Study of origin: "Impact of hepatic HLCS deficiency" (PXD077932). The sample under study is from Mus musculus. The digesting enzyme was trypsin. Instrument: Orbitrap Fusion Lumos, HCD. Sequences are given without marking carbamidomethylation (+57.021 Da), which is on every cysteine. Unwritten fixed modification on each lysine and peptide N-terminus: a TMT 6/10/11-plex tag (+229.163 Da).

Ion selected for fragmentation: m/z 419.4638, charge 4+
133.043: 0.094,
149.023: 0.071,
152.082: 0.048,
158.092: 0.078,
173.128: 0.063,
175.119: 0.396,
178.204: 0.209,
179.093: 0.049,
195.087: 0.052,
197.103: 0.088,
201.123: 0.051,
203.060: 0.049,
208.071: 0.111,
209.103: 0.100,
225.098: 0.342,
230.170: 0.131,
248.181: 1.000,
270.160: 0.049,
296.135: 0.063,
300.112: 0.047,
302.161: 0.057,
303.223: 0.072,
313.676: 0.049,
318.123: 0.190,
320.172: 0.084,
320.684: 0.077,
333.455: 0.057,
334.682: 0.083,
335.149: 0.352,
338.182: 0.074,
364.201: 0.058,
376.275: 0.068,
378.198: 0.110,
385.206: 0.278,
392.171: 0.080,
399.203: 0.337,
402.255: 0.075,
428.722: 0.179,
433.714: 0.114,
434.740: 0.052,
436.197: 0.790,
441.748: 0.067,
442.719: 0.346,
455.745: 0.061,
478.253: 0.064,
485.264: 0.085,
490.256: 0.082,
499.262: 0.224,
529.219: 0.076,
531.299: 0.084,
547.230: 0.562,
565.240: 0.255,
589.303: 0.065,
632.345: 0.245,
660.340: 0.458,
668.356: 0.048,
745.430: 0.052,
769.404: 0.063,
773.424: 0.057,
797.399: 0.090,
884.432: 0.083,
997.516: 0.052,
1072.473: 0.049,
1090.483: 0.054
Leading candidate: ISHATEELETCR [very strong]
Formula: C66[13C]4H116N19[15N]O25S
Monoisotopic mass: 1673.8246 Da
Precursor error: +0.9 ppm
Share of listed intensity explained: 35%
Cleavages seen: 6 of 11
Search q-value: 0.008
Source protein: Melanoma inhibitory activity protein 2 (Mia2, Q91ZV0)
Species: Mus musculus
Measured neutral mass: 1673.826 Da
Peak annotations:
ion	m/z
y1	175.119
y2	335.149
y3	436.197
y4	565.240
b6^2	434.740
b7	997.516
b7^2	499.262
y1-NH3	158.092
y2-NH3	318.123
y4-H2O	547.230
y9-H2O	1090.483
b7-H2O^2	490.256
internal-SHA	296.135
immonium C(cam)	133.043
cleaved tag	230.170